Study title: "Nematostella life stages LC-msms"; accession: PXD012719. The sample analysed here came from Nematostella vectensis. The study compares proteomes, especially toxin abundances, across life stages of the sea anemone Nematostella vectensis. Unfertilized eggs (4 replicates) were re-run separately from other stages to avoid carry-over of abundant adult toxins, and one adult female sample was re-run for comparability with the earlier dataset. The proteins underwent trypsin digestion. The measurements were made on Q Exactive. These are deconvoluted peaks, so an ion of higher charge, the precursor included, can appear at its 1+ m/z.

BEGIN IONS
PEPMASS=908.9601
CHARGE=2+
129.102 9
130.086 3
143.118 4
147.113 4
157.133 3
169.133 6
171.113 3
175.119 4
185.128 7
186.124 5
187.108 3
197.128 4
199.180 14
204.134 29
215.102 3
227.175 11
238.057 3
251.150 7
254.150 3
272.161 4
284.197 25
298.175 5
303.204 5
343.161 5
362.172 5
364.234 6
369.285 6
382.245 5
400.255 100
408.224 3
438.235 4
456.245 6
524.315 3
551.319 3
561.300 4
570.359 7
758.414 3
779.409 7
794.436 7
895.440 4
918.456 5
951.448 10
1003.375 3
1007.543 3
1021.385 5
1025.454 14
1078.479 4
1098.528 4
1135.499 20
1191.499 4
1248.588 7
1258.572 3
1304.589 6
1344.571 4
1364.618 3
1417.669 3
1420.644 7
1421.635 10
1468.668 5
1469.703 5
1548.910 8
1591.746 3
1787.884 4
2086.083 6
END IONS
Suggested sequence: ILGLGDLGC[+57.0215]C[+57.0215]GMGIPVGK [0.99]
Calculated monoisotopic mass: 1815.9045 Da; Precursor mass error: +0.6 ppm; Share of listed intensity explained: 65%; Bonds covered: 14 of 17; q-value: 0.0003
What each peak is: y4 = 400.26 | y2 = 204.13 | b3 = 284.20 | y11 = 1135.50 | a2 = 199.18 | b2 = 227.18 | y14 M+1 = 1421.64 | y1-H2O = 129.10 | y12 = 1248.59 | y14 = 1420.64 | y6 = 570.36 | PV-CO internal = 169.13 | b13 = 1304.59 | y4-H2O = 382.25 | y3 = 303.20 | y2-H2O = 186.12 | y9 = 918.46 | GLGD internal = 343.16 | LG-CO internal = 143.12 | PV internal = 197.13 | y10 = 1078.48 | b11-H2O = 1098.53 | y1 = 147.11 | y8 = 758.41 | LG internal = 171.11 | y1-NH3 = 130.09 | y2-NH3 = 187.11 | b6-H2O = 551.32 | PVG internal = 254.15 | b14 = 1417.67